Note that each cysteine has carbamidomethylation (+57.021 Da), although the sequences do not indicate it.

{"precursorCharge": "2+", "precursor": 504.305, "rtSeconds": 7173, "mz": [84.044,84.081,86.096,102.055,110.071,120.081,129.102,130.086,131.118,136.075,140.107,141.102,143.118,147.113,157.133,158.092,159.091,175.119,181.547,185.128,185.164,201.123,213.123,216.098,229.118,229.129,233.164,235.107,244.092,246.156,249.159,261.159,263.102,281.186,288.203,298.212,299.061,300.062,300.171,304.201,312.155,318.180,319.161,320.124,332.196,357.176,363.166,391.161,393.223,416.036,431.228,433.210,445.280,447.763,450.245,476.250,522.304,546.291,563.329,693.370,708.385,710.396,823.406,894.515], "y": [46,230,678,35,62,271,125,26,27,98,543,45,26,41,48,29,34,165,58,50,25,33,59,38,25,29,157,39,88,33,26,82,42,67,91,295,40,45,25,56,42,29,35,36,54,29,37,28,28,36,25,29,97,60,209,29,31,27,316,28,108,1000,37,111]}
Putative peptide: LK[+56.0262]FLGFAR
Probability correct: 90%
Mods: propionylation on K2 | Monoisotopic mass: 1006.5964 Da | Intensity explained: 59% | Bonds covered: 7 of 7 | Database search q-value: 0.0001 | Source protein: Ganglioside-induced differentiation-associated protein 1 (GDAP1, Q8TB36) | Residues: 258-265 | Species: Homo sapiens | Neutral mass: 1006.595 Da
Explained peaks:
* 710.396 = y6+
* 86.096 = immonium L/I
* 563.329 = y5+
* 298.212 = b2+
* 120.081 = immonium F
* 450.245 = y4+
* 175.119 = y1+
* 233.164 = internal FL-CO
* 894.515 = y7+
* 445.280 = b3+
* 261.159 = internal FL
* 281.186 = b2-NH3+
* 447.763 = y7++
* 304.201 = internal K[+56.0262]F-CO
* 332.196 = internal K[+56.0262]F
* 246.156 = y2+
* 318.180 = internal FLG
* 229.129 = y2-NH3+
* 158.092 = y1-NH3+
* 393.223 = y3+
* 693.370 = y6-NH3+

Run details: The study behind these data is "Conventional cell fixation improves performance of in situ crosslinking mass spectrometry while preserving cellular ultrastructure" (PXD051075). Species listed for the study: Escherichia coli and Homo sapiens. Recorded for this sample: strain: A549; material: cells; treatment: 4% formaldehyde fixation; dose: 1 mM labeling reagent; time: 30 min labeling; medium: Ham's F-12K with 10% FBS. Peptides were produced with trypsin as the protease. Acquisition: HCD on Orbitrap Eclipse.